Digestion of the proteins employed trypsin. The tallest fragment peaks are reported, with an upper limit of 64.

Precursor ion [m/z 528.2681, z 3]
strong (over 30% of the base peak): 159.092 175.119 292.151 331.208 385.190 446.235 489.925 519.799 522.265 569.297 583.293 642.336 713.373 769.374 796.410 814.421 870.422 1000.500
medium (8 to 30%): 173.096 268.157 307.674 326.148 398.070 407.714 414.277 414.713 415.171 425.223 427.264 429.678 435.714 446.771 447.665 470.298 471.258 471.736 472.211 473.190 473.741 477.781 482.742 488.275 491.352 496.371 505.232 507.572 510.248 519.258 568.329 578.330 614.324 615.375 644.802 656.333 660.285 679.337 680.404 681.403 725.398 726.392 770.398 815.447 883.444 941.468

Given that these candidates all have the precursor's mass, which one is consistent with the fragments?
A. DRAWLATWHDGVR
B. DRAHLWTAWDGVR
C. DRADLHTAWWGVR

A fits best. A count of matched b and y ions gives 16 for A, 4 for B and 3 for C.

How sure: near certain, 99%
Fragment matches: 522.265 [precursor-H2O+++], 159.092 [imm(W)], 583.293 [y5+], 292.151 [y5++], 446.235 [y4+], 814.421 [b7+], 331.208 [y3+], 642.336 [b5+], 713.373 [b6+], 769.374 [y6+], 489.925 [y12+++], 175.119 [y1+], 870.422 [y7+], 1000.500 [b8+], 385.190 [y6++], 796.410 [b7-H2O+], 435.714 [y7++], 519.258 [y9-NH3++], 407.714 [b7++], 941.468 [y8+], 656.333 [y11++], 326.148 [b3-NH3+]